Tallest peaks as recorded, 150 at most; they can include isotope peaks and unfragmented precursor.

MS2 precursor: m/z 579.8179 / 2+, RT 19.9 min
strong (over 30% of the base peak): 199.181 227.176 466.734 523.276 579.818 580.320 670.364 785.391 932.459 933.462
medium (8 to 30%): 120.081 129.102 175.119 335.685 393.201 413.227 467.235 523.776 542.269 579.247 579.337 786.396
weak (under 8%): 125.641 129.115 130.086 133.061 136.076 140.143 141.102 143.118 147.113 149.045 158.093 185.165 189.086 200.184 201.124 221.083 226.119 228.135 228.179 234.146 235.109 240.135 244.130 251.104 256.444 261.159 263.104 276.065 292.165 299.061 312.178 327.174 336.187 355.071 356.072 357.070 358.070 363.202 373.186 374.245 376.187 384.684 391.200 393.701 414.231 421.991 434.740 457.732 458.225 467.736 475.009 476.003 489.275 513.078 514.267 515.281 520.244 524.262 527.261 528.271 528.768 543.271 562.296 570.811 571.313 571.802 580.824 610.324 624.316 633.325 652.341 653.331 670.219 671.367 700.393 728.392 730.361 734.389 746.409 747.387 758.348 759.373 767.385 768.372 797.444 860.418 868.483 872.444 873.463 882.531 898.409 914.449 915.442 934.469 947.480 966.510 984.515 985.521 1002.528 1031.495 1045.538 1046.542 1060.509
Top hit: LIFDKETHR
Probability correct: 0.99
PTMs: none
Monoisotopic mass: 1157.6193 Da
Precursor mass error: +1.7 ppm
Explained intensity: 84%
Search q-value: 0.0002
Measured neutral mass: 1157.621 Da
Order taken from the database: none
Peak assignments: 175.12 -> y1, 312.18 -> y2, 413.23 -> y3, 542.27 -> y4, 670.36 -> y5, 335.69 -> y5²⁺, 785.39 -> y6, 393.20 -> y6²⁺, 932.46 -> y7, 466.73 -> y7²⁺, 1045.54 -> y8, 523.28 -> y8²⁺, 227.18 -> b2, 374.25 -> b3, 489.28 -> b4, 746.41 -> b6, 984.52 -> b8, 158.09 -> y1-NH3, 524.26 -> y4-H2O, 653.33 -> y5-NH3, 327.17 -> y5-NH3²⁺, 767.39 -> y6-H2O, 768.37 -> y6-NH3, 384.68 -> y6-NH3²⁺, 914.45 -> y7-H2O, 457.73 -> y7-H2O²⁺, 458.23 -> y7-NH3²⁺, 514.27 -> y8-H2O²⁺, 728.39 -> b6-H2O, 966.51 -> b8-H2O, 199.18 -> a2, 570.81 -> precursor-H2O²⁺, 579.82 -> precursor²⁺, 235.11 -> int. FD-CO, 244.13 -> int. DK, 261.16 -> int. IF, 263.10 -> int. FD, 376.19 -> int. IFD, 391.20 -> int. FDK, 520.24 -> int. FDKE, 120.08 -> imm(F), 129.12 -> imm(R), 200.18 -> a2+i, 228.18 -> b2+i, 336.19 -> y5²⁺+i, 393.70 -> y6²⁺+i, 414.23 -> y3+i, 467.24 -> y7²⁺+i, 467.74 -> y7²⁺+2i, 523.78 -> y8²⁺+i, 543.27 -> y4+i, 571.31 -> precursor-H2O²⁺+i, 580.32 -> precursor²⁺+i, 580.82 -> precursor²⁺+2i, 671.37 -> y5+i, 786.40 -> y6+i, 933.46 -> y7+i, 934.47 -> y7+2i, 985.52 -> b8+i, 1046.54 -> y8+i

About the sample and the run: The protease here was trypsin. MS instrument: LTQ Orbitrap Elite | fragmentation: HCD.